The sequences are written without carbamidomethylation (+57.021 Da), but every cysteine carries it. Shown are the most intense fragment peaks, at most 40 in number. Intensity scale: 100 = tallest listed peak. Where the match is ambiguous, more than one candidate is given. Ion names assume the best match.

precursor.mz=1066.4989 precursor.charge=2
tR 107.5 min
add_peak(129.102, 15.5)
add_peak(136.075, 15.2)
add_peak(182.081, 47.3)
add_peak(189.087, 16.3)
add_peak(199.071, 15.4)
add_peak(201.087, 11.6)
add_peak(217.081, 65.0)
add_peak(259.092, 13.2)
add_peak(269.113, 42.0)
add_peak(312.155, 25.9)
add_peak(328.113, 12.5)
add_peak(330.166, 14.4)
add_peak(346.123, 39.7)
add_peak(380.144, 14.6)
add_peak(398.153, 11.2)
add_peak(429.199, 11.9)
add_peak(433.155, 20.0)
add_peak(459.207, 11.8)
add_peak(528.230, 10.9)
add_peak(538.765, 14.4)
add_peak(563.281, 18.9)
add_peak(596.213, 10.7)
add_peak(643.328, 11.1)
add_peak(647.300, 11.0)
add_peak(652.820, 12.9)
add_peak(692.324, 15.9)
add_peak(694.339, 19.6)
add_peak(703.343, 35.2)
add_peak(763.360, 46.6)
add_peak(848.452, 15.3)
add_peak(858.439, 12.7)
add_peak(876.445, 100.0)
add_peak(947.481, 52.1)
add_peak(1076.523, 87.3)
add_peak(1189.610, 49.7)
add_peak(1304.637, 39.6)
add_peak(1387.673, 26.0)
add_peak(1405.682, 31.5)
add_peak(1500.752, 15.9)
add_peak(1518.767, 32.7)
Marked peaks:
m/z 182.081: y(1)+ +Y
m/z 269.113: y(2)+ +S
m/z 398.153: y(3)+ +E
m/z 563.281: b(5)+
m/z 692.324: b(6)+ +E
m/z 763.360: b(7)+ +A
m/z 876.445: b(8)+ +I
m/z 947.481: b(9)+ +A
m/z 1076.523: b(10)+ +E
m/z 538.765: b(10)++
m/z 1189.610: b(11)+ +L
m/z 1304.637: b(12)+ +D
m/z 652.820: b(12)++
m/z 1405.682: b(13)+ +T
m/z 703.343: b(13)++
m/z 1518.767: b(14)+ +L
m/z 380.144: y(3)-H2O+
m/z 596.213: y(5)-H2O+
m/z 858.439: b(8)-H2O+
m/z 1387.673: b(13)-H2O+
m/z 694.339: b(13)-H2O++
m/z 1500.752: b(14)-H2O+
m/z 848.452: a(8)+
m/z 189.087: internal DT-CO
m/z 199.071: internal DT-H2O
m/z 201.087: internal EA
m/z 217.081: internal DT
m/z 259.092: internal EE
m/z 312.155: internal LDT-H2O
m/z 328.113: internal SEE-H2O
m/z 330.166: internal LDT
m/z 346.123: internal SEE
m/z 429.199: internal DEAI
m/z 433.155: internal SEES
m/z 459.207: internal ELDT
m/z 136.075: Y immonium
Interpretation: KTAFDEAIAELDTLSEESY, probability 99%
Mods: none
Molecular formula: C93H142N20O37
Precursor mass error: -0.6 ppm
Matched intensity: 95%
Bond coverage: 13 of 18
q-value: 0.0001
Protein match: 14-3-3 protein zeta/delta (YWHAZ, P63104)
Position in protein: 193-211
Organism: Homo sapiens
Observed mass: 2130.983 Da
Residues the ladder does not order: K1-D5, S15-E16

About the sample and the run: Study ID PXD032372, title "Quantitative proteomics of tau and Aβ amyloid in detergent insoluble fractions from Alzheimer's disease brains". Origin (species): Homo sapiens. Conditions of this sample: material: frontal cortex; clinical group: Alzheimer's disease. Digestion enzyme: Lys-N. How were the spectra acquired? On Orbitrap Eclipse, using HCD.